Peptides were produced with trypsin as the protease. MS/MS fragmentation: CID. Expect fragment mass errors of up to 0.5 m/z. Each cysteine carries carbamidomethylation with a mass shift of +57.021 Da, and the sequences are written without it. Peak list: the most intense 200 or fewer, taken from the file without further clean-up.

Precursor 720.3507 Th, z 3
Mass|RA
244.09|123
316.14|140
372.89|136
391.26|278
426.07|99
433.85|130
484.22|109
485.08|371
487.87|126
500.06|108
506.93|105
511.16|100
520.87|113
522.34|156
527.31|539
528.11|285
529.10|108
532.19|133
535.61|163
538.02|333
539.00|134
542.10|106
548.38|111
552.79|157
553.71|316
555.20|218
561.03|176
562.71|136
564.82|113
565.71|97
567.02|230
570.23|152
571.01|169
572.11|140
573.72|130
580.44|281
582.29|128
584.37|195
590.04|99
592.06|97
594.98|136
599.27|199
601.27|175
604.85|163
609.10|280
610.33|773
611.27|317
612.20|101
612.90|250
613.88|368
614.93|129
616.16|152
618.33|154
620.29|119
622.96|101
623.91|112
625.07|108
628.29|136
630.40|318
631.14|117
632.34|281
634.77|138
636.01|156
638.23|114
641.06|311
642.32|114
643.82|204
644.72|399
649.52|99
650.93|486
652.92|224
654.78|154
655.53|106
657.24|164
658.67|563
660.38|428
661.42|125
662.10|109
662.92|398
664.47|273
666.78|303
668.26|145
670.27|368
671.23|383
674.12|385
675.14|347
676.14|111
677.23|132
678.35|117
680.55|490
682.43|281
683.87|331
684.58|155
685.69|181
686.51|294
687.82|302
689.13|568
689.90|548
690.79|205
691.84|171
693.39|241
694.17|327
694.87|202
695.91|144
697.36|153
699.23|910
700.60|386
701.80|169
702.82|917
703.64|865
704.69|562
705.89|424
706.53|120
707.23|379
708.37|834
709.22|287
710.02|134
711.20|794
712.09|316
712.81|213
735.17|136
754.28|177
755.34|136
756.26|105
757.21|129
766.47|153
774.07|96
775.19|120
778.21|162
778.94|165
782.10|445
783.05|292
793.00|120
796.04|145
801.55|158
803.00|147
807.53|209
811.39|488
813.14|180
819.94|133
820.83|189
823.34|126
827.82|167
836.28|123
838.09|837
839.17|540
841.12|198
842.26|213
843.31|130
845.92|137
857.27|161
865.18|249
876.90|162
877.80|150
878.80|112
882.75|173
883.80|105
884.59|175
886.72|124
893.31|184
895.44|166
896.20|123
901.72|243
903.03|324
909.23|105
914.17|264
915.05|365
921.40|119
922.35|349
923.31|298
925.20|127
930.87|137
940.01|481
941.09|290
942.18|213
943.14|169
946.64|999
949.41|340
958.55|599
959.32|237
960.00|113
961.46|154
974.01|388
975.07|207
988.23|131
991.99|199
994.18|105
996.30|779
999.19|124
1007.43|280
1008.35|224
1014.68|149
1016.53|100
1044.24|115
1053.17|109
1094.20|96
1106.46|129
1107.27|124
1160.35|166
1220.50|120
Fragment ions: 485.08 is b5+, 538.02 is y4+, 539.00 is y4+ 13C, 553.71 is b11++, 610.33 is b12++, 641.06 is y10++, 650.93 is y5+, 689.13 is y11++, 711.20 is b7+, 712.09 is b7+ 13C, 782.10 is b8+, 783.05 is b8+ 13C, 811.39 is b15++, 838.09 is y14++, 940.01 is y7+, 941.09 is y7+ 13C, 974.01 is y17++, 1053.17 is y8+
Assignment: VLSANPEAPLNIECLM[Oxidation]DEK (confidence 0.99)
Modified residues: oxidation on M16
Share of listed intensity explained: 16%
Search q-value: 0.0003
Order not fixed by the main ion series: V1-L2, S3-N5, P6-E7, L10-N11, E13-C14, M16-K19